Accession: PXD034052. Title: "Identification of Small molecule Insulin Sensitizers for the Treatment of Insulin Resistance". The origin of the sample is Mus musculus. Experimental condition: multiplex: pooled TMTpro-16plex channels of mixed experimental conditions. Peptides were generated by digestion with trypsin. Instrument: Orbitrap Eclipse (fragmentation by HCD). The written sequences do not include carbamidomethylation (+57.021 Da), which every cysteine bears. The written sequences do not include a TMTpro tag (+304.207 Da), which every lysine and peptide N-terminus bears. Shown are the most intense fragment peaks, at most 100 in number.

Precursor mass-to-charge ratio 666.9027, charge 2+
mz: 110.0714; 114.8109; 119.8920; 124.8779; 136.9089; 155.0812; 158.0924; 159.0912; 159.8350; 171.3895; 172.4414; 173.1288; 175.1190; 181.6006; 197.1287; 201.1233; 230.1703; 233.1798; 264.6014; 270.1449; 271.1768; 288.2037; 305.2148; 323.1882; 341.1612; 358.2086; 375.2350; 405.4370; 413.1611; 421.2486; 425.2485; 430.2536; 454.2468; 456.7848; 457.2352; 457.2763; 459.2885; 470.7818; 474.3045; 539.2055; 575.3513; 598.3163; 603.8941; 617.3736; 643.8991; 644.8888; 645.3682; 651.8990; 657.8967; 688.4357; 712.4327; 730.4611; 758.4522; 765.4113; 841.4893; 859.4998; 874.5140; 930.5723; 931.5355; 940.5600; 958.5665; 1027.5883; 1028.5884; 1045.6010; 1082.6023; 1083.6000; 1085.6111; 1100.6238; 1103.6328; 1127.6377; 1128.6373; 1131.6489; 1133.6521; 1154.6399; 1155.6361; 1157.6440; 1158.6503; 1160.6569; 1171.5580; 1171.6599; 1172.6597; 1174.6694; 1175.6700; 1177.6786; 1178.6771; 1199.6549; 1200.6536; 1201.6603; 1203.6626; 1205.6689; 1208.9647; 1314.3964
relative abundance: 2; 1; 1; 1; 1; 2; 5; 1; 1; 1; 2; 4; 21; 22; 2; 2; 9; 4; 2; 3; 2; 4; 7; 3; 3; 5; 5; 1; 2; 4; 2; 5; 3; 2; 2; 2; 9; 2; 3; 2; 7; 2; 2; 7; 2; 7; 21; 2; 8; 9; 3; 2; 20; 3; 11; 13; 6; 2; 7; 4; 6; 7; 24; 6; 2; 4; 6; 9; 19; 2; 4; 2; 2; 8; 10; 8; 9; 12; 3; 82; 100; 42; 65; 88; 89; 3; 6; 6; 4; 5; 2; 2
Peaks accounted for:
175.12 y1
288.20 y2
375.24 y3
474.30 y4
575.35 y5
688.44 y6
874.51 y7
931.54 y8
459.29 b2
645.37 b3
758.45 b4
859.50 b5
958.57 b6
1045.60 b7
158.09 y1-NH3
271.18 y2-NH3
358.21 y3-NH3
457.28 y4-NH3
841.49 b5-H2O
940.56 b6-H2O
1027.59 b7-H2O
617.37 a3
730.46 a4
930.57 a6
657.90 p-H2O++
159.09 imm W
305.21 tag ion
ID: PGWLTVSLR
ID confidence: 99%
PTMs: only the fixed ones; Theoretical neutral mass: 1331.7886 Da; Intensity explained: 22%; Bonds covered: 8 of 8; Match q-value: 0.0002; Protein match: Delta(24)-sterol reductase (Dhcr24, Q8VCH6); Taxon: Mus musculus; Measured neutral mass: 1331.791 Da; Residues the ladder does not order: none